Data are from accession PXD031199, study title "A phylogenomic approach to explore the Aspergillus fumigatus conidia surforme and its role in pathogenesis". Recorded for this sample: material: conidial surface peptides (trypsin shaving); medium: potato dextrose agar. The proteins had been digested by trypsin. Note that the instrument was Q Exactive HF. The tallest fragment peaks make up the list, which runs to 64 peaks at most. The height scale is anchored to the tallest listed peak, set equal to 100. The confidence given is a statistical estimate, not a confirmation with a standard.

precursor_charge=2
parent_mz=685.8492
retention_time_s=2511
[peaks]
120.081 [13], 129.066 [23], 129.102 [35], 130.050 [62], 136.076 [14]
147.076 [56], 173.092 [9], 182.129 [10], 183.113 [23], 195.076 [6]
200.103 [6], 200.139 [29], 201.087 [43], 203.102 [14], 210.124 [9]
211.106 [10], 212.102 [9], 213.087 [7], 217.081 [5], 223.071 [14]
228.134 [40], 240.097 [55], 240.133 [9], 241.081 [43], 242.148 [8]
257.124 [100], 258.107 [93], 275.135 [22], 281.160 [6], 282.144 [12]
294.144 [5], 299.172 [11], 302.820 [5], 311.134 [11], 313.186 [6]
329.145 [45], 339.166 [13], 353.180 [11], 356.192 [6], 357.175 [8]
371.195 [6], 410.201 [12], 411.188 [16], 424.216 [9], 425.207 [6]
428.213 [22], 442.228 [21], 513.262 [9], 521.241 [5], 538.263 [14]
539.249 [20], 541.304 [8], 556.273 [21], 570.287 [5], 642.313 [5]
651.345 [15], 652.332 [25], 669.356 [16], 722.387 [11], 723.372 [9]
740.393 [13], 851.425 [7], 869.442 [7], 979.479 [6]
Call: QVAEQLAEQVQQ
Match confidence: 99%
Alternative assignments: -
PTMs: none | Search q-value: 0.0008 | Measured neutral mass: 1369.684 Da | Order not fixed by the main ion series: Q1-V2, Q9-V10
Peak assignments: y1-H2O at 129.066, y1-NH3 at 130.050, y1 at 147.076, int AE-CO at 173.092, a2 at 200.139, int AE at 201.087, b2-H2O at 210.124, b2-NH3 at 211.106, b2 at 228.134, int QL at 242.148, y2-H2O at 257.124, y2-NH3 at 258.107, y2 at 275.135, b3-H2O at 281.160, b3-NH3 at 282.144, b3 at 299.172, int AEQ-H2O at 311.134, int QLA at 313.186, int AEQ at 329.145, int EQL-H2O at 353.180, y3-H2O at 356.192, y3-NH3 at 357.175, int EQL at 371.195, b4-H2O at 410.201, b4-NH3 at 411.188, b4 at 428.213, int AEQL at 442.228, b5-H2O at 538.263, b5-NH3 at 539.249, b5 at 556.273, b6-H2O at 651.345, b6-NH3 at 652.332, b6 at 669.356, b7-H2O at 722.387, b7-NH3 at 723.372, b7 at 740.393, b8-H2O at 851.425, b8 at 869.442, b9-H2O at 979.479